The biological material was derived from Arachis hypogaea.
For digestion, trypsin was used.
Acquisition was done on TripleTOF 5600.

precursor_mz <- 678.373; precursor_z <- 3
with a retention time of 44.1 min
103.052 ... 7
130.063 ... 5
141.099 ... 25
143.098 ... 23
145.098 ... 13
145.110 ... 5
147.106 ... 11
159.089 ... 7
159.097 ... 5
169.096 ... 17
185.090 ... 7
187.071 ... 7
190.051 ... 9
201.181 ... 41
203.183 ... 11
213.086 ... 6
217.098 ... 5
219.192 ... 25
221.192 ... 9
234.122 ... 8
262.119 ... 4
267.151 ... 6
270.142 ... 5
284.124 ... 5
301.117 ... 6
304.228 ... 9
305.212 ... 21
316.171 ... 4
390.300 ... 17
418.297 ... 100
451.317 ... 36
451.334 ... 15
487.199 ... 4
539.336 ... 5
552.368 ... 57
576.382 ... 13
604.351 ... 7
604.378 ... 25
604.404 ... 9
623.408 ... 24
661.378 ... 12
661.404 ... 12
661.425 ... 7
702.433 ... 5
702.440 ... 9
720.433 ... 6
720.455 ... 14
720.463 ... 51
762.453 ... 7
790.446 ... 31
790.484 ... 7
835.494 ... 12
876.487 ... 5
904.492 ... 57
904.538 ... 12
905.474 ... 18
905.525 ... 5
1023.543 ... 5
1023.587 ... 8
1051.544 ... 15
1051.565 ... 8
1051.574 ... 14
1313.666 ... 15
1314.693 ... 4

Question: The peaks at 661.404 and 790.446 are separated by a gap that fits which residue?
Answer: The peaks are 129.042 apart, matching glutamate (E) with residue mass 129.043.

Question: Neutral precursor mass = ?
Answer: Applying (m/z − 1.00728) × 3 yields 2032.097 Da.

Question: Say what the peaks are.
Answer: 451.317 y1, 552.368 y2, 623.408 y3, 720.455 y4, 835.494 y5, 418.297 b1, 604.378 b2, 661.404 b3, 790.446 b4, 904.492 b5, 1051.544 b6, 1313.666 b8, 702.440 y4-H2O, 390.300 a1, 576.382 a2, 762.453 a4, 876.487 a5, 187.071 internal-GE, 262.119 internal-NF, 284.124 internal-DPA, 301.117 internal-GEN, 487.199 internal-WGEN, 305.212 cleaved tag

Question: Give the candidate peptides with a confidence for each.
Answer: [iTRAQ8plex]-LWGENFFDPATK[iTRAQ8plex] [99%]